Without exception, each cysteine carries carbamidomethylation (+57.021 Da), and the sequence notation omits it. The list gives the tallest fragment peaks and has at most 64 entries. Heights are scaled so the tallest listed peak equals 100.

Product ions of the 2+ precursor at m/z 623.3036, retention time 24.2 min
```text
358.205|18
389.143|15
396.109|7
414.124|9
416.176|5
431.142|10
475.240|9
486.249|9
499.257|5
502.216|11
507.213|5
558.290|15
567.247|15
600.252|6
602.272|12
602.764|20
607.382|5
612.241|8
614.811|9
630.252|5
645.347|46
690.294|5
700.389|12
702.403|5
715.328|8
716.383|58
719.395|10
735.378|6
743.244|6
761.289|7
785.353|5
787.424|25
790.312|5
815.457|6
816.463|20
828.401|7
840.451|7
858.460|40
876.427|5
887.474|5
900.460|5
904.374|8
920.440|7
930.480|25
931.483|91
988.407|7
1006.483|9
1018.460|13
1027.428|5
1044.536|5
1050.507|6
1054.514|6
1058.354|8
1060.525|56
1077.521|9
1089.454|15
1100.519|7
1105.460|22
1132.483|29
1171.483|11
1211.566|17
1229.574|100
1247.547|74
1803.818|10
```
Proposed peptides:
1. WEDVAGLEQAK	fairly high, 90%
Mods: none
Molecular formula: C55H84N14O19
Precursor error: -8.9 ppm
Intensity explained: 13%
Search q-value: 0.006
Residues whose order the peaks leave open: W1-E2, G6-K11
Fragment matches:
  645.347 y6
  716.383 y7
  815.457 y8
  930.480 y9

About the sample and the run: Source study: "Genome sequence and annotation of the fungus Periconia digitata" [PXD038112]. Species: Periconia digitata. Recorded for this sample: strain: Y3 (CNCM I-4278); material: mycelium. Enzyme: trypsin. The data come from timsTOF Pro.